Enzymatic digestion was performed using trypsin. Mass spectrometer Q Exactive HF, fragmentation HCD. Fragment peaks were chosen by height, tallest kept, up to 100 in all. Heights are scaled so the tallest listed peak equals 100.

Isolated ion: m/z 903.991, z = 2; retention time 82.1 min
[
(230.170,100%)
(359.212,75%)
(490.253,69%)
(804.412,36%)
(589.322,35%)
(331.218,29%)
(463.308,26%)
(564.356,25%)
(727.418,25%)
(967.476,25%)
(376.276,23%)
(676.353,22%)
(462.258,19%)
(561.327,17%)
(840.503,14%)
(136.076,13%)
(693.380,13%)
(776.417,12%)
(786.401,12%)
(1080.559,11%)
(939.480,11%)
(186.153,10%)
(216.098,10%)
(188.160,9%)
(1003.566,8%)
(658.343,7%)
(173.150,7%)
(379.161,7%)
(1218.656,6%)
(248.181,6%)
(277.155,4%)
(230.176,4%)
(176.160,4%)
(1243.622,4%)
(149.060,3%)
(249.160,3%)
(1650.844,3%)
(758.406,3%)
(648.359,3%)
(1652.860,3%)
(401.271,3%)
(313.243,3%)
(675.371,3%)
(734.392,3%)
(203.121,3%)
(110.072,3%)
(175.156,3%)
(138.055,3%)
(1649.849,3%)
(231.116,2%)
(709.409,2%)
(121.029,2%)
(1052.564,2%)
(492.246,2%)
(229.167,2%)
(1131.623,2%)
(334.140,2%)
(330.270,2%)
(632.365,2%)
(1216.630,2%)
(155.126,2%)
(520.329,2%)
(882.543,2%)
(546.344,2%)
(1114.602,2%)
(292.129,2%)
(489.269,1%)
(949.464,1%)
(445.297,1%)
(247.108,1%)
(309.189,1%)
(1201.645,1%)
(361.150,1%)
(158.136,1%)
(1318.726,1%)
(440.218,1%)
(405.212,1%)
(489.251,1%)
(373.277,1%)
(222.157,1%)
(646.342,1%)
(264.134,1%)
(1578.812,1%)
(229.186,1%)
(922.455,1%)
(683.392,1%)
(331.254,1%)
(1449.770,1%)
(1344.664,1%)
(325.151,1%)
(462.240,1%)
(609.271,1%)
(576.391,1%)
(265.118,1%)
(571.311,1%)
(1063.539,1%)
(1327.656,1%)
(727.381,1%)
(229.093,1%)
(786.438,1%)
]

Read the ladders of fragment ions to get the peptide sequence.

At charge 2+, a precursor m/z of 903.991 gives a neutral mass of 1805.967 Da.

With water plus a proton (19.018) as the starting point, the y ladder from the C-terminus reads:
y1 376.276: +357.258 = K(+229.16)
y2 463.308: +87.032 = S
y3 564.356: +101.048 = T
y4 727.418: +163.062 = Y
y5 840.503: +113.085 = L/I
y6 1003.566: +163.063 = Y
y7 1131.623: +128.057 = Q
y8 1218.656: +87.033 = S
What remains between the final y ion and the whole peptide (MH+)? 588.32 = residues left unassigned

With a proton (1.007) as the starting point, the b ladder from the N-terminus reads:
b1 359.212: +358.205 = E with the terminal +229.16
b2 490.253: +131.041 = M
b3 589.322: +99.069 = V
b4 676.353: +87.031 = S
b5 804.412: +128.059 = Q
b6 967.476: +163.064 = Y
b7 1080.559: +113.083 = L/I
b8 1243.622: +163.063 = Y
b9 1344.664: +101.042 = T
From the last b ion to the whole peptide (MH+ - H2O): 444.30 = a gap that fits K(+229.16) + S (order open)

The peptide matched here is (+229.16)-EMVSQYLYTSK(+229.16); its mass is calculated as 1805.964 Da. The mass differences alone cannot distinguish L from I.

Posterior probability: 99%
Assignments:
immonium Y: 136.076
MV-CO internal: 203.121
SQ internal: 216.098
tag ion: 230.170
MV internal: 231.116
YT-H2O internal: 247.108
YL-CO internal: 249.160
QY-CO internal: 264.134
YT internal: 265.118
YL internal: 277.155
QY internal: 292.129
a1: 331.218
b1: 359.212
SQY-H2O internal: 361.150
y1: 376.276
SQY internal: 379.161
QYL internal: 405.212
YLY internal: 440.218
y2-H2O: 445.297
a2: 462.258
y2: 463.308
b2: 490.253
SQYL internal: 492.246
y3-H2O: 546.344
a3: 561.327
y3: 564.356
b3-H2O: 571.311
b3: 589.322
a4: 648.359
b4-H2O: 658.343
b4: 676.353
y4-H2O: 709.409
y4: 727.418
a5: 776.417
b5-H2O: 786.401
b5: 804.412
y5: 840.503
a6: 939.480
b6-H2O: 949.464
b6: 967.476
y6: 1003.566
a7: 1052.564
b7-NH3: 1063.539
b7: 1080.559
y7-NH3: 1114.602
y7: 1131.623
y8: 1218.656
b8: 1243.622
b9: 1344.664